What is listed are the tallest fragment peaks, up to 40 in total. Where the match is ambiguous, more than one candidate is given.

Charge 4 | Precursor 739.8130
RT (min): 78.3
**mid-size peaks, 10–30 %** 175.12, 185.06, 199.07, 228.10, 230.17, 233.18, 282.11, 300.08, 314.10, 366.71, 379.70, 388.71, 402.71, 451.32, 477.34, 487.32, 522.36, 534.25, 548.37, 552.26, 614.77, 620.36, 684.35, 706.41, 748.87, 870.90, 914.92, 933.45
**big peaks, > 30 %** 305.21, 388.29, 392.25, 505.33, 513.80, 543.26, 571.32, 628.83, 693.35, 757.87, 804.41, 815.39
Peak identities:
175.12,y1
513.80,y5(2+)
571.32,y6(2+)
628.83,y7(2+)
693.35,y8(2+)
757.87,y9(2+)
815.39,y10(2+)
392.25,b1
505.33,b2
620.36,b3
684.35,y8-H2O(2+)
748.87,y9-H2O(2+)
870.90,y11-H2O(2+)
487.32,b2-H2O
804.41,b5-H3PO4
933.45,b6-H3PO4
477.34,a2
305.21,whole tag
Rank 1: [+304.2071]-SLDS[+79.9663]DES[+79.9663]EDEEDDYQQK[+304.2071]R
Estimated confidence: very high, 99%
Other contenders: none found
Elemental formula: C102[13C]14H182N26[15N]4O55P2; Theoretical neutral mass: 2955.2193 Da; Precursor error: +1.2 ppm; Intensity explained: 64%; Organism: Homo sapiens; Precursor neutral mass: 2955.223 Da

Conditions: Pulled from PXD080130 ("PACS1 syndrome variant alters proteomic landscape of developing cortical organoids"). Material from Homo sapiens was analysed. The sample: material: cortical organoids. Protease: trypsin. The spectra come from Orbitrap Fusion Lumos, and fragmentation was by HCD.